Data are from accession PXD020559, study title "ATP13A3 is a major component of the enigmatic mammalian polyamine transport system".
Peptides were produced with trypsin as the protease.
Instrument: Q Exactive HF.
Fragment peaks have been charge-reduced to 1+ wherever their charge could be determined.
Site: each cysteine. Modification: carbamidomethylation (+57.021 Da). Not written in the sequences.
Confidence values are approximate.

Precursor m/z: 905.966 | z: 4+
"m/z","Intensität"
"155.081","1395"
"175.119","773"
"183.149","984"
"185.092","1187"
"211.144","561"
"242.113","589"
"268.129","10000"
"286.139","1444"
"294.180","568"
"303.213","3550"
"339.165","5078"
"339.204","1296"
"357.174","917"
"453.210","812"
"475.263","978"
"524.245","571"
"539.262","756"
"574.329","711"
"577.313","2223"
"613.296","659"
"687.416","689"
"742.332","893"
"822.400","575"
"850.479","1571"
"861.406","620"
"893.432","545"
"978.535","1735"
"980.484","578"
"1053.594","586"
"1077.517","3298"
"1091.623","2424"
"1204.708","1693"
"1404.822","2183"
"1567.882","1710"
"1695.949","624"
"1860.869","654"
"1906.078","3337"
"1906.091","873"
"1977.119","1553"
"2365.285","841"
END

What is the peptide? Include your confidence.
1. [Acetyl]-AATAPSAGASAAESATSAEAPLQYSLLLQYLVGDKR (secure)

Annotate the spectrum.
y1 175.119 | int(PL-CO) 183.149 | b2 185.092 | int(PL) 211.144 | b3-H2O 268.129 | b3 286.139 | y2 303.213 | b4-H2O 339.165 | int(PLQ) 339.204 | b4 357.174 | y4 475.263 | y5 574.329 | y6 687.416 | y7 850.479 | y8 978.535 | y18^2 1053.594 | y9 1091.623 | y10 1204.708 | y12 1404.822 | y13 1567.882 | y14 1695.949 | y16 1906.078 | y17 1977.119 | y21 2365.285

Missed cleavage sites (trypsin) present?
missed=1; after K35.

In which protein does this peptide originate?
Mitochondrial import inner membrane translocase subunit TIM22 (Timm22, G3HTH2), residues 2 to 37.

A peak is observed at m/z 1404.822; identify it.
m/z 1404.822 is y12: the last 12 residues (SLLLQYLVGDKR), charge 1+.